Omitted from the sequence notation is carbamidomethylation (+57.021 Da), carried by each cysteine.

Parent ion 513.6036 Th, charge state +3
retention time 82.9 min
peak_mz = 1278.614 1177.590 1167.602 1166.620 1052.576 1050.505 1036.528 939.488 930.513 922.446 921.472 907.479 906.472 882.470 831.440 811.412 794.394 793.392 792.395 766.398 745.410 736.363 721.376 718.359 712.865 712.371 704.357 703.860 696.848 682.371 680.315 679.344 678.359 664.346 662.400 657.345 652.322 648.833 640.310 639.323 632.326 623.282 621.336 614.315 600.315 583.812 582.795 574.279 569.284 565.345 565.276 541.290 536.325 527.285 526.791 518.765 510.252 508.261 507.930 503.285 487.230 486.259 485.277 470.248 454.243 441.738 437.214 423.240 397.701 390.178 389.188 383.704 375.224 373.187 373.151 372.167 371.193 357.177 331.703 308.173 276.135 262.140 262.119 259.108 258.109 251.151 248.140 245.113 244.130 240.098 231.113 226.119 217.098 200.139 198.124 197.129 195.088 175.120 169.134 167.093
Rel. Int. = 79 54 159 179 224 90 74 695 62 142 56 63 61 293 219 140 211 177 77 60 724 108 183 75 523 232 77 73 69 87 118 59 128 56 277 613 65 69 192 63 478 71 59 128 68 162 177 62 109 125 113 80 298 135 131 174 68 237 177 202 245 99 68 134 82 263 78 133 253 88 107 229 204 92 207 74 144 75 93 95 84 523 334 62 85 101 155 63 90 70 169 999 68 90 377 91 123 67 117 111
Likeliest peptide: PQFNLGHLEQLDK [0.99]
Elemental formula: C69H107N19O21; Precursor error: +0.1 ppm; Bond coverage: 12 of 12; Protein: Protoporphyrinogen oxidase (Ppx1, Q9T0P9); Protein's organism: Chlamydomonas reinhardtii; Specificity: one end was not made by the enzyme; Order taken from the database: none
Labelled peaks: 167.09 (internal-GH-CO), 195.09 (internal-GH), 198.12 (a2), 226.12 (b2), 240.10 (internal-EQ-H2O), 244.13 (y2-H2O), 245.11 (y2-NH3), 248.14 (internal-QF-CO), 251.15 (internal-HL), 258.11 (internal-EQ), 262.12 (internal-FN), 262.14 (y2), 276.14 (internal-QF), 308.17 (internal-LGH), 357.18 (internal-QLD), 371.19 (internal-LEQ), 373.19 (b3), 375.22 (y3), 389.19 (b7-NH3 2+), 390.18 (internal-QFN), 397.70 (b7 2+), 437.21 (internal-GHLE), 441.74 (y7 2+), 454.24 (b8 2+), 470.25 (y8 2+), 485.28 (y4-H2O), 486.26 (y4-NH3), 487.23 (b4), 503.29 (y4), 507.93 (precursor-NH3 3+), 508.26 (precursor-NH3 3+ M+1), 510.25 (b9-NH3 2+), 518.77 (b9 2+), 526.79 (y9 2+), 574.28 (b10-NH3 2+), 582.80 (b10 2+), 583.81 (y10 2+), 600.32 (b5), 614.32 (y5-H2O), 632.33 (y5), 640.31 (b6-NH3), 648.83 (y11-NH3 2+), 696.85 (b12 2+), 712.37 (y12-H2O 2+), 712.87 (y12-NH3 2+), 721.38 (y12 2+), 745.41 (y6), 766.40 (a7), 794.39 (b7), 882.47 (y7), 907.48 (b8), 921.47 (y8-H2O), 939.49 (y8), 1036.53 (b9), 1052.58 (y9), 1166.62 (y10)

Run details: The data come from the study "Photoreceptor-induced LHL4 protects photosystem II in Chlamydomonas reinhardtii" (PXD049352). The sample material stems from Chlamydomonas reinhardtii. The protease used was trypsin. Instrument of acquisition: Orbitrap Exploris 480.